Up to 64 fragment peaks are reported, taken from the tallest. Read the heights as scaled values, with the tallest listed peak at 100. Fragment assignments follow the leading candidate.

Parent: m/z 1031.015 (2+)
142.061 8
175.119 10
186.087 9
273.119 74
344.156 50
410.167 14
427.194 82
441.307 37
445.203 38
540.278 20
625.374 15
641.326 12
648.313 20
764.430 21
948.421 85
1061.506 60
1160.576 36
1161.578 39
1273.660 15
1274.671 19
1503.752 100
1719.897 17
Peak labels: 175.119 y(1), 648.313 y(4), 948.421 y(7), 1061.506 y(8), 1160.576 y(9), 1273.660 y(10), 1503.752 y(12), 273.119 b(2), 344.156 b(3), 445.203 b(4), 427.194 b(4)-H2O, 540.278 b(5)-H2O, 641.326 b(6)-H2O, 186.087 int NA, 1161.578 y(9) M+1, 1274.671 y(10) M+1
What it could be:
* (+57.02)-TNATITELVIGNEYYFR | more likely than not, 70%
* something else | less likely, 30%
Precursor neutral mass: 2060.015 Da

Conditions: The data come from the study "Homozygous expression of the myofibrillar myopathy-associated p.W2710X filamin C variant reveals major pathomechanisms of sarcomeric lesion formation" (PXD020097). The origin of the sample is Mus musculus. Experimental condition: material: soleus muscle fiber sarcoplasm, laser-microdissected; extract: tryptic digest. Protease used: trypsin. For these measurements the instrument was Q Exactive.